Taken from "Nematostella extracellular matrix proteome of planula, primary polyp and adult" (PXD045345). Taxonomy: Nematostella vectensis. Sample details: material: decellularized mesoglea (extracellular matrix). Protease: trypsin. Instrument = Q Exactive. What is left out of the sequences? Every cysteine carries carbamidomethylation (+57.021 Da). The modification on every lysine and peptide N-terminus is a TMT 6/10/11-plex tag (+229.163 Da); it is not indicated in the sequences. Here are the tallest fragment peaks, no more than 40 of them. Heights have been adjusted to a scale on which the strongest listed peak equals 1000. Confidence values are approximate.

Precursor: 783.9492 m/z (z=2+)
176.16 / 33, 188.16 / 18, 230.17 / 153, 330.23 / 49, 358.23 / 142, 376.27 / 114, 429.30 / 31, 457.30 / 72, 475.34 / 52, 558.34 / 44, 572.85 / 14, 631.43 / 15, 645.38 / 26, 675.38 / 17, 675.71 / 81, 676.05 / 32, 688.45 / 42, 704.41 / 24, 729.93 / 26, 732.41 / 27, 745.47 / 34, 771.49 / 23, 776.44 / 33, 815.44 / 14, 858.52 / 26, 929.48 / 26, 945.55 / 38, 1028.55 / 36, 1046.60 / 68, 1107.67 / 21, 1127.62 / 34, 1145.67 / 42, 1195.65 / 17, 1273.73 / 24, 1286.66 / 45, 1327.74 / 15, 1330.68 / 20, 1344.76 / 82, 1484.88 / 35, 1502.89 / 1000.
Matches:
  QVTSSM[+15.9949]GGVVK	99%
Precursor error: -0.9 ppm
Intensity explained: 41%
Bonds covered: 9 of 10
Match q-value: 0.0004
Source protein: Charged multivesicular body protein 1b (NEMVEDRAFT_v1g226856, A7S5F7)
Residues: 88-98
Observed mass: 1565.884 Da
Residues the ladder does not order: G8-V9
Annotation:
176.16 / 33 [n/a], 188.16 / 18 [n/a], 230.17 / 153 [intact tag], 330.23 / 49 [a1], 358.23 / 142 [b1], 376.27 / 114 [y1], 429.30 / 31 [a2], 457.30 / 72 [b2], 475.34 / 52 [y2], 558.34 / 44 [b3], 572.85 / 14 [n/a], 631.43 / 15 [y4], 645.38 / 26 [b4], 675.38 / 17 [n/a], 675.71 / 81 [n/a], 676.05 / 32 [n/a], 688.45 / 42 [y5], 704.41 / 24 [a5], 729.93 / 26 [n/a], 732.41 / 27 [b5], 745.47 / 34 [n/a], 771.49 / 23 [y6-CH4SO], 776.44 / 33 [n/a], 815.44 / 14 [n/a], 858.52 / 26 [y7-CH4SO], 929.48 / 26 [b8-CH4SO], 945.55 / 38 [y8-CH4SO], 1028.55 / 36 [b9-CH4SO], 1046.60 / 68 [y9-CH4SO], 1107.67 / 21 [n/a], 1127.62 / 34 [b10-CH4SO], 1145.67 / 42 [y10-CH4SO], 1195.65 / 17 [n/a], 1273.73 / 24 [n/a], 1286.66 / 45 [n/a], 1327.74 / 15 [n/a], 1330.68 / 20 [n/a], 1344.76 / 82 [n/a], 1484.88 / 35 [n/a], 1502.89 / 1000 [n/a].